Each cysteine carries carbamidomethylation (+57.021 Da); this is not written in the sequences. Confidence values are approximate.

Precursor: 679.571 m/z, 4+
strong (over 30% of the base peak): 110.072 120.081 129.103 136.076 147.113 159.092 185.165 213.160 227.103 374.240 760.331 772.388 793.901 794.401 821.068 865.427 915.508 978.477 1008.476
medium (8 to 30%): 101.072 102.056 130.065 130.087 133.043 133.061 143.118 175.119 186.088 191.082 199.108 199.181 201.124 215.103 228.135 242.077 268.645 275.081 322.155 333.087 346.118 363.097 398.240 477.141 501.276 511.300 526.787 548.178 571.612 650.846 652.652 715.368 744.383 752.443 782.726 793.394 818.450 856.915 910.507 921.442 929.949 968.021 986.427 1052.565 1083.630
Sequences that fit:
1. IVANCSDPEWNETFHYQIHGAVK - almost certain
Molecular formula: C121H175N33O37S | Calculated monoisotopic mass: 2714.2547 Da | Backbone bonds with an ion: 14 of 22 | Source protein: Cytosolic phospholipase A2 zeta (PLA2G4F, Q68DD2) | Position in protein: 85-107 | Measured neutral mass: 2714.255 Da
Peak assignments:
159.092,imm. W
185.165,a2
978.477,y16^2
865.427,y14^2
772.388,y13^2
213.160,b2
227.103,internal-PE
136.076,imm. Y
129.103,y1-18
110.072,imm. H
760.331,b7
147.113,y1
915.508,y8
120.081,imm. F
374.240,y4
511.300,y5
1052.565,y9
652.652,y16^3
363.097,internal-CSD
921.442,y15-17^2
133.043,imm. C(cam)
929.949,y15^2
199.108,internal-PE-28
650.846,y11^2
752.443,y7
346.118,internal-ANC
186.088,internal-AN
715.368,y12^2
228.135,internal-GAV
130.087,y1-17
275.081,internal-NC
102.056,imm. E
398.240,b4
856.915,y14-17^2
477.141,internal-NCSD
526.787,y9^2
986.427,b9
101.072,imm. Q

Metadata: Sample species: Homo sapiens. Conditions of this sample: material: bladder tissue; method: LC-MS/MS, Q Exactive HF. Proteins were digested with trypsin. Tandem mass spectra were obtained by HCD.